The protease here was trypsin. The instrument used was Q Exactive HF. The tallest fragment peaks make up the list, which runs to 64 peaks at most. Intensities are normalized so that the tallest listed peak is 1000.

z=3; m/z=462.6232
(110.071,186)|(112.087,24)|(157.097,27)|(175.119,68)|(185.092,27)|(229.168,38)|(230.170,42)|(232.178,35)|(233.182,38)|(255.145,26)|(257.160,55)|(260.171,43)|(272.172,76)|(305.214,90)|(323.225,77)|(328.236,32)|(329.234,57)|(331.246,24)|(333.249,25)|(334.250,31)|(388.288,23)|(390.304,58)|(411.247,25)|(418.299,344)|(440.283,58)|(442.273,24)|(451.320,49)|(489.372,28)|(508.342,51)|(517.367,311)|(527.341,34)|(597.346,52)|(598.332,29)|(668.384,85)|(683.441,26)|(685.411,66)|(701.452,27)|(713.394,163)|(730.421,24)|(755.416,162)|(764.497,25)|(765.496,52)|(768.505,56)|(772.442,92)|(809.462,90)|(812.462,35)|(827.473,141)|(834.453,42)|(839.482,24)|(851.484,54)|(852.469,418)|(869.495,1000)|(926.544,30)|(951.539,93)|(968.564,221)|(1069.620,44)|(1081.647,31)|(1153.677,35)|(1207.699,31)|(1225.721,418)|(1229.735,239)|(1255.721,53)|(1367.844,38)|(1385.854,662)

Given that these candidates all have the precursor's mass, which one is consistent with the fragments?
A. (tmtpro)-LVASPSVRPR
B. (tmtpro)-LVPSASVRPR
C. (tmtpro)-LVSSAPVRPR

B, sequence (tmtpro)-LVPSASVRPR. Ion matches (b and y): 7 for A, 10 for B and 7 for C.

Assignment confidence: 99%
Interpreted peaks: 175.119 y1, 272.172 y2, 527.341 y4, 685.411 y6, 772.442 y7, 869.495 y8, 968.564 y9, 418.299 b1, 517.367 b2, 701.452 b4, 255.145 y2-NH3, 411.247 y3-NH3, 597.346 y5-NH3, 668.384 y6-NH3, 755.416 y7-NH3, 851.484 y8-H2O, 852.469 y8-NH3, 951.539 y9-NH3, 683.441 b4-H2O, 390.304 a1, 489.372 a2, 1385.854 p, 157.097 internal PS-CO, 185.092 internal PS, 598.332 internal PSASVR, 112.087 imm. R-NH3, 305.214 whole tag